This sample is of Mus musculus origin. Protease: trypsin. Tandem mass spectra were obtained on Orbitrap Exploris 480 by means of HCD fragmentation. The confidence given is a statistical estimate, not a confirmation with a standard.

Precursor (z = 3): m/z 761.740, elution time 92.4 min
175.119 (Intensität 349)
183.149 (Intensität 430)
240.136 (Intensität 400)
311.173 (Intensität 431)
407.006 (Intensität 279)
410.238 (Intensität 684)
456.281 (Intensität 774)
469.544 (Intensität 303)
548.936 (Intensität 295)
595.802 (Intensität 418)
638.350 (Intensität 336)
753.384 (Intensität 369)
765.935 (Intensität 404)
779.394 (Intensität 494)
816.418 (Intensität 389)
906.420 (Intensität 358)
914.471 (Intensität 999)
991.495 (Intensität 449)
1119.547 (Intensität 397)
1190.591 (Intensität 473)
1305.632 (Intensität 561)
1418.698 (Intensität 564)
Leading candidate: KEVVPVNVLDAQEEMKEVAR, 0.90
Modified residues: none; Formula: C98H167N27O33S; Matched intensity: 64%; Cleavages seen: 8 of 19; Source protein: Bifunctional glutamate/proline--tRNA ligase (Eprs1, Q8CGC7); Position in protein: 513-532; Observed mass: 2282.198 Da; Order not fixed by the main ion series: K1-V4, P5-V6, N7-V8, E13-A19
Annotated peaks: 175.12 [y1]; 240.14 [b2-H2O]; 311.17 [internal-PVN]; 456.28 [b4]; 595.80 [y10++]; 638.35 [b12-NH3++]; 816.42 [y14++]; 914.47 [y16++]; 991.50 [y8]; 1119.55 [y9]; 1190.59 [y10]; 1305.63 [y11]; 1418.70 [y12]